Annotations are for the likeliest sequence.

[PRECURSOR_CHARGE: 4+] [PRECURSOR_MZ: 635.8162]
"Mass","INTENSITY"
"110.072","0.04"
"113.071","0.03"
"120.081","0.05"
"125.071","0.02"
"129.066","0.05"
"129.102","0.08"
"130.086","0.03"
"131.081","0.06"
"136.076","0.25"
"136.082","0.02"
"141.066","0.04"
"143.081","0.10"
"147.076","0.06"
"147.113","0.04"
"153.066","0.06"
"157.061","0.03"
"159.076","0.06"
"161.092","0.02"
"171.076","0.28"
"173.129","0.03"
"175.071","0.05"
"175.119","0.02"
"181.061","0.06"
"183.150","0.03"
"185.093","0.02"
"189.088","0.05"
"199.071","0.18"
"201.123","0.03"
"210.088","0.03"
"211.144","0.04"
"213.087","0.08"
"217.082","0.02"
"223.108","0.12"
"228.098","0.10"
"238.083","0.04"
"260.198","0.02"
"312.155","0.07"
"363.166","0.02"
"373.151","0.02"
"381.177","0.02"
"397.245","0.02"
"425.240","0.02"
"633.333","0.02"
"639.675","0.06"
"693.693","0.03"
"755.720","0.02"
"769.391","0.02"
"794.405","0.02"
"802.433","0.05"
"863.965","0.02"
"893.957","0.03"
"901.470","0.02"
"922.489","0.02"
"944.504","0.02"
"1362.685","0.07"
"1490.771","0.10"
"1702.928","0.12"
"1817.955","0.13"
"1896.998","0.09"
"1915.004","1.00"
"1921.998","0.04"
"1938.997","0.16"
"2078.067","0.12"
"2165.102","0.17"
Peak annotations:
  147.113 y1 +K
  1362.685 b14
  802.433 b17++ +LAG
  1938.997 b20 +GMM(+15.99)
  2165.102 b22 +PE
  129.102 y1-H2O
  130.086 y1-NH3
  2078.067 y20-CH4SO
  1921.998 b20-NH3
  110.072 imm H
Sequence: GLGGLEGTHQALDLLAGGMM(+15.99)PEEVK as its M+1 isotope
Certainty: unlikely
Not ruled out: GLGGLEGTHQALDLLAGGM(+15.99)MPEEVK as its M+1 isotope [unlikely]; SESTNHEQQSPQSGKVIPDRSTK [unlikely]

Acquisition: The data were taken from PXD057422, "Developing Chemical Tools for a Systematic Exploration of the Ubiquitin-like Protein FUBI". The sample derives from Homo sapiens. The sample: strain: HEK293T; material: cell lysate pulldown; extract: neutravidin affinity pulldown. The sample was digested using trypsin. Mass spectrometer: Orbitrap Exploris 480. Where isotope peaks gave a fragment's charge, it was converted to its singly charged m/z.